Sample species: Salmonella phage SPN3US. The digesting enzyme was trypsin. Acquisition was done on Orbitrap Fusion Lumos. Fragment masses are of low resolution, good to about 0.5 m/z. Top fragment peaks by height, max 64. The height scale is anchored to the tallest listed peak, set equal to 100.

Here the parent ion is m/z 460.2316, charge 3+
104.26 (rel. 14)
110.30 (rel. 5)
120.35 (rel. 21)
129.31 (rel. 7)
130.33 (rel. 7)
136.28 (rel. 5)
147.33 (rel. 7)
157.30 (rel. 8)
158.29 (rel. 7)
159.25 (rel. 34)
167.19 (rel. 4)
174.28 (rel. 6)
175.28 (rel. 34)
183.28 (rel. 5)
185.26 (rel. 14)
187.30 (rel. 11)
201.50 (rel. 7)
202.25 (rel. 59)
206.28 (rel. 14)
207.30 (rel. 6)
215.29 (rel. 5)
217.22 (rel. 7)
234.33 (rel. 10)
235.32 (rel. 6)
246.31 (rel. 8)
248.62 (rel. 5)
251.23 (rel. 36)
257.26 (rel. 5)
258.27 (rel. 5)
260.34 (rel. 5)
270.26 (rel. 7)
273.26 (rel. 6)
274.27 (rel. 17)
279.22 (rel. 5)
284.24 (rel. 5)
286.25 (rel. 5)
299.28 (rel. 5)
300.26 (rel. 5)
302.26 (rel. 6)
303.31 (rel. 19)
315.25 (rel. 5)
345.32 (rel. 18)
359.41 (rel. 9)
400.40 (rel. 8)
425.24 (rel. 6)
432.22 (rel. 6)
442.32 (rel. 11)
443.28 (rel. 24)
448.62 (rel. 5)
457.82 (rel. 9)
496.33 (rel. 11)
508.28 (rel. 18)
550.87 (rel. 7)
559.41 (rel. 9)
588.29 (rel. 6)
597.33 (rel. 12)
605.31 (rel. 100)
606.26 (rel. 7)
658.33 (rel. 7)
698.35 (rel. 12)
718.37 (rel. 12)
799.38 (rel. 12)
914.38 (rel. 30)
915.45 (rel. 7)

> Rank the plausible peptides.
MFSVDTTTHLAR
Confidence in the match: secure, 99%

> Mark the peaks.
251.23 -> a2, 175.28 -> y1, 914.38 -> y8, 799.38 -> y7, 597.33 -> y5, 698.35 -> y6, 496.33 -> y4, 442.32 -> b8^2+, 359.41 -> y3, 457.82 -> y8^2+, 400.40 -> y7^2+, 915.45 -> y8 isotope, 550.87 -> y10^2+, 279.22 -> b2, 248.62 -> y4^2+

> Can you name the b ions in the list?
b2 and b8.

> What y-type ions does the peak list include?
y1, y3, y4, y5, y6, y7, y8 and y10.